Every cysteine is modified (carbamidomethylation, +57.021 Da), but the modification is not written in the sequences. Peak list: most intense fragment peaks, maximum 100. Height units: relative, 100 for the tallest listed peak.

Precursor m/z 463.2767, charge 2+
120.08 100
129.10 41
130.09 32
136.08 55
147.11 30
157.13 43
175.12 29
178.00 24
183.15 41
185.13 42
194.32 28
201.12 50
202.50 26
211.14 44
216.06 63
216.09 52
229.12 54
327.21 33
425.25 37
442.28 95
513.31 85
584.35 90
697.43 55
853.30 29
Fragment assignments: y1 175.12, y4 442.28, y5 513.31, y6 584.35, y7 697.43, b2 229.12, y4-NH3 425.25, a2 201.12, int(LA-CO) 157.13, int(PI-CO) 183.15, int(LA) 185.13, int(PI) 211.14
Match: LDLAAPIGR (0.99)
Formula: C41H72N12O12
Cleavages seen: 5 of 8
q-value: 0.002
Organism: Proteus mirabilis
Cleavage: one end was not made by the enzyme

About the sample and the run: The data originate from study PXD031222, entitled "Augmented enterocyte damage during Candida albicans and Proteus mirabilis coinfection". Organisms in this study: Candida albicans and Proteus mirabilis HI4320. Experimental condition: strain: HI4320; medium: KBM cell culture medium; treatment: none (unconditioned medium); time: 5 h. The peptides result from digestion with trypsin. For these measurements the instrument was Q Exactive HF.